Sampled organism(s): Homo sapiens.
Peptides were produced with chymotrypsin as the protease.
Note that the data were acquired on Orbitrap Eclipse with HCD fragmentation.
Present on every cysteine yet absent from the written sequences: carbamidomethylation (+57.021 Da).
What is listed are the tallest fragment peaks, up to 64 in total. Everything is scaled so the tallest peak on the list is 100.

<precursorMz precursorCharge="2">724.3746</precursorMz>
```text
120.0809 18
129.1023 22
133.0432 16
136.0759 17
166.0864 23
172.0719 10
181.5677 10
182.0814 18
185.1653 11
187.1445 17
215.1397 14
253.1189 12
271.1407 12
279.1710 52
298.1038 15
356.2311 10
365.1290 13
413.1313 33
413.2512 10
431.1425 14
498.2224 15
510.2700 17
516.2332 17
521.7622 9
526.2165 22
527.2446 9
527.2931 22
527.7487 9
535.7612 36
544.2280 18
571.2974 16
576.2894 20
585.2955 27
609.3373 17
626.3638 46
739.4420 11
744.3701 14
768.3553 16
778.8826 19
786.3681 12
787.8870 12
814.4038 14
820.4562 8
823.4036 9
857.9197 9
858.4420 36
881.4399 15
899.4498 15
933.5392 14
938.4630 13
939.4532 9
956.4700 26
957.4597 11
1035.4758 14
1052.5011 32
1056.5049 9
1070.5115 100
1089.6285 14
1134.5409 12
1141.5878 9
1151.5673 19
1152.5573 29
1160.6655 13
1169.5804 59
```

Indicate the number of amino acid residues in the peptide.
It contains 13 residues.

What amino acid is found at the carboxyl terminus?
Phenylalanine, symbol F.

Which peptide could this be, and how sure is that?
EGEDIKNLGNVIF
Probability: 0.99
Other contenders: none found

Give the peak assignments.
120.08 -> immonium F, 166.09 -> y1, 172.07 -> GN internal, 271.14 -> GNV internal, 279.17 -> y2, 298.10 -> b3-H2O, 356.23 -> IKN internal, 413.13 -> b4-H2O, 413.25 -> KNLG internal, 431.14 -> b4, 516.23 -> a5, 526.22 -> b5-H2O, 527.24 -> b10-NH3 2+, 527.75 -> b10-NH3 2+ isotope, 535.76 -> b10 2+, 544.23 -> b5, 576.29 -> b11-H2O 2+, 585.30 -> b11 2+, 768.36 -> b7-H2O, 786.37 -> b7, 881.44 -> b8-H2O, 899.45 -> b8, 938.46 -> b9-H2O, 939.45 -> b9-NH3, 956.47 -> b9, 1052.50 -> b10-H2O, 1070.51 -> b10, 1141.59 -> a11, 1151.57 -> b11-H2O, 1152.56 -> b11-NH3, 1169.58 -> b11